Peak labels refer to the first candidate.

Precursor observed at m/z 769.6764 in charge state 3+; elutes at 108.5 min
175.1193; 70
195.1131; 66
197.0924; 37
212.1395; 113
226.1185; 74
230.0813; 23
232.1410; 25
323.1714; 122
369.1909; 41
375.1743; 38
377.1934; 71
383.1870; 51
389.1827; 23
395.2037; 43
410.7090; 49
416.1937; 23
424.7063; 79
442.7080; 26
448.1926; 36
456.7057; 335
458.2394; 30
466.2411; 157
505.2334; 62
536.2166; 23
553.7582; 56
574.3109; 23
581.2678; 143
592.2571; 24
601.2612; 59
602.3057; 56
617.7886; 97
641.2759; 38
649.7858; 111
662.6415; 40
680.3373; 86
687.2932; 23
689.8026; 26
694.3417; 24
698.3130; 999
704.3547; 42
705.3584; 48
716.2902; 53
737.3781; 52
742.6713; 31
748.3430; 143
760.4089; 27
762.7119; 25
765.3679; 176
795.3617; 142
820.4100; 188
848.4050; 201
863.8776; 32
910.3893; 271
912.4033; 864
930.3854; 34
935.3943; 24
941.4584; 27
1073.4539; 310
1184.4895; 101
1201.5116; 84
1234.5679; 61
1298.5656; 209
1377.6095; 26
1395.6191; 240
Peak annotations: 175.1193 (y1 +R), 232.1410 (y2 +G), 395.2037 (y3 +Y), 466.2411 (y4 +A), 581.2678 (y5 +D), 680.3373 (y6 +V), 795.3617 (y7 +D), 910.3893 (y8 +D), 1073.4539 (y9 +Y), 1201.5116 (y10 +Q), 601.2612 (y10^2+), 1298.5656 (y11 +P), 649.7858 (y11^2+), 1395.6191 (y12 +P), 698.3130 (y12^2+), 377.1934 (b3 +YGR), 602.3057 (b5 +PQ), 765.3679 (b6 +Y), 383.1870 (b6^2+), 912.4033 (b7 +M[Oxidation]), 456.7057 (b7^2+), 505.2334 (b8^2+ +P), 553.7582 (b9^2+ +P), 1234.5679 (b10 +Q), 617.7886 (b10^2+), 863.8776 (b14^2+), 389.1827 (y7-H2O^2+), 1184.4895 (y10-NH3), 592.2571 (y10-H2O^2+), 641.2759 (y11-NH3^2+), 1377.6095 (y12-H2O), 689.8026 (y12-NH3^2+), 748.3430 (b6-NH3), 848.4050 (b7-CH4SO), 448.1926 (b7-NH3^2+), 574.3109 (a5), 737.3781 (a6), 195.1131 (int PP), 226.1185 (int PQ), 323.1714 (int PPQ), 536.2166 (int PQYM[Oxidation]), 716.2902 (int PPQYDD)
Shortlist:
* YGRPQYM[Oxidation]PPQYDDVDAYGR | 99%
Theoretical neutral mass: 2306.0062 Da; Precursor error: +0.5 ppm; Cleavages seen: 15 of 18; Neutral mass: 2306.007 Da; Order not fixed by the main ion series: Y1-R3, P4-Q5

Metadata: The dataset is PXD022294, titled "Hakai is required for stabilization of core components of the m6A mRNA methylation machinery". Sample from Drosophila melanogaster. The sample: strain: S2R+; material: cells; genotype: control knockdown (lacZ dsRNA). enzyme=trypsin. Fragmentation by HCD; spectra measured on Q Exactive Plus.